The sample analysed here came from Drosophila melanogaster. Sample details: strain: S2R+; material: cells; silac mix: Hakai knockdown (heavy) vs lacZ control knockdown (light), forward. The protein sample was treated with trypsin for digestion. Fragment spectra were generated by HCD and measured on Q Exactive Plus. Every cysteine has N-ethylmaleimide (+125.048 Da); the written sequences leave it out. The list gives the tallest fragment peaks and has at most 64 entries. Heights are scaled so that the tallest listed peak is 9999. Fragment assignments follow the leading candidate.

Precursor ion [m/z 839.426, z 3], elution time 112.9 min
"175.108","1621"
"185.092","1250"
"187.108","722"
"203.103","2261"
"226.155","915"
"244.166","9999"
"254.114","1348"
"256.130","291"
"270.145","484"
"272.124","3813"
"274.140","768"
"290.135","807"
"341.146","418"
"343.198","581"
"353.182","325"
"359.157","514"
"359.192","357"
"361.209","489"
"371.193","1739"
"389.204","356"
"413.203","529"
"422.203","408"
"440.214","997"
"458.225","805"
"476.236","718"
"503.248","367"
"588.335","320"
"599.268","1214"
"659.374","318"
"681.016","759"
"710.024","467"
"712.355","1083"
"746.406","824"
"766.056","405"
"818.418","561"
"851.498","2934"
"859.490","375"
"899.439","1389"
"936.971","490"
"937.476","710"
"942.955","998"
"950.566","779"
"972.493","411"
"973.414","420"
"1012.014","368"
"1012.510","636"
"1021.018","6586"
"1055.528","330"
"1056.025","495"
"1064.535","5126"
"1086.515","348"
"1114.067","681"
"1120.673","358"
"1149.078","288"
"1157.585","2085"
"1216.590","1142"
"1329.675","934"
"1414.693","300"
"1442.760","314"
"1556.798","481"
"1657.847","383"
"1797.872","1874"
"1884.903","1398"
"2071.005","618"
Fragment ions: 175.108 a2, 185.092 b2-H2O, 187.108 SV internal, 203.103 b2, 226.155 y2-H2O, 244.166 y2, 256.130 SPA internal, 272.124 b3-H2O, 274.140 SVS internal, 290.135 b3, 359.192 y3, 361.209 a4, 371.193 b4-H2O, 389.204 b4, 458.225 b5-H2O, 476.236 b5, 588.335 y5, 659.374 y6, 746.406 y7, 859.490 y8, 936.971 y16++, 937.476 y16++ iso1, 972.493 y17++, 1012.014 y18-H2O++, 1012.510 y18-NH3++, 1021.018 y18++, 1055.528 y19-H2O++, 1056.025 y19-NH3++, 1064.535 y19++, 1114.067 y20++, 1149.078 y21-NH3++, 1157.585 y21++, 1216.590 y10, 1329.675 y11, 1442.760 y12, 1556.798 y13, 1657.847 y14
Ranking:
1) TTSVSPANTTNLLCEISATKDPK 99%
Modified residues: only the fixed ones | Calculated monoisotopic mass: 2515.2476 Da | Share of listed intensity explained: 70% | Protein's organism: Drosophila melanogaster | Residues the ladder does not order: N8-T9, C14-E15, T19-K20, P22-K23